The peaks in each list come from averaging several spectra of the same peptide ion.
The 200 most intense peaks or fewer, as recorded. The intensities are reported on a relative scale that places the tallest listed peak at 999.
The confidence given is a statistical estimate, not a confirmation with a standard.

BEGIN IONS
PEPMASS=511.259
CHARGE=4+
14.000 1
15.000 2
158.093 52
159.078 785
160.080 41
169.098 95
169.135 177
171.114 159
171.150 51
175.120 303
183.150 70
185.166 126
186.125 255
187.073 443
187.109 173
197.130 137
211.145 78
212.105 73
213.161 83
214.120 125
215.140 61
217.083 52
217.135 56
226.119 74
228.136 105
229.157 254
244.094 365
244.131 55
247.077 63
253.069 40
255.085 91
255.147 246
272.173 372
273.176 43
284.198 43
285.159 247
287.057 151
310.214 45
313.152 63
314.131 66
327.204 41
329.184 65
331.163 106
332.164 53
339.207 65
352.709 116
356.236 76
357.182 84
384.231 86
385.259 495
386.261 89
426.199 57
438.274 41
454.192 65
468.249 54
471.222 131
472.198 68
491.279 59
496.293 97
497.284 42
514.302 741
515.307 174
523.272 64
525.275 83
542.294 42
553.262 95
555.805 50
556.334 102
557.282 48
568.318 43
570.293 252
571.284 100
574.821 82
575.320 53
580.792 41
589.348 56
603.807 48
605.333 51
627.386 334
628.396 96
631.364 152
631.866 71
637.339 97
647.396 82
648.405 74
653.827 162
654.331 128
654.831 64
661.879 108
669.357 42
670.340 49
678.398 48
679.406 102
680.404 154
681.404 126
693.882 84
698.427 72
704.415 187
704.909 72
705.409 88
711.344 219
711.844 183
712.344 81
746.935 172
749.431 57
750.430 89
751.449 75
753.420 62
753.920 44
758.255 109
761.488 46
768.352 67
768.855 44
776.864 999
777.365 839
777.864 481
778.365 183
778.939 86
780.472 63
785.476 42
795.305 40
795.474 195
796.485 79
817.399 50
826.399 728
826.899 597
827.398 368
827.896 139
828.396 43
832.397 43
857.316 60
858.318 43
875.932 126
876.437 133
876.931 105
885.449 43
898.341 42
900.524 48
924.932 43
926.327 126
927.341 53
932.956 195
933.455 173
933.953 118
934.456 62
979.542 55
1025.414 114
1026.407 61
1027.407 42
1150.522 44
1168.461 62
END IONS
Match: DAGLNVVM(ox)DRC(cam)PAIELPR
Estimated confidence: medium, 65%
Close rivals: DAGLNVVM(ox)DRC(cam)PAIEIPR (very low, 35%)
Ions assigned (best match): 158.093 (y1-NH3) | 159.078 (a2) | 160.080 (a2 13C) | 175.120 (y1) | 187.073 (b2) | 244.094 (b3) | 255.147 (y2-NH3) | 272.173 (y2) | 273.176 (y2 13C) | 285.159 (int. GLN) | 327.204 (int. LNV) | 329.184 (a4) | 357.182 (b4) | 384.231 (int. GLNV) | 385.259 (y3) | 386.261 (y3 13C) | 454.192 (b5-NH3) | 471.222 (b5) | 496.293 (y4-H2O) | 514.302 (y4) | 515.307 (y4 13C) | 542.294 (a6) | 553.262 (b6-NH3) | 570.293 (b6) | 627.386 (y5) | 628.396 (y5 13C) | 669.357 (b7) | 698.427 (y6) | 795.474 (y7) | 796.485 (y7 13C)

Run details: Species sampled: Escherichia coli. Fragmentation was done with HCD.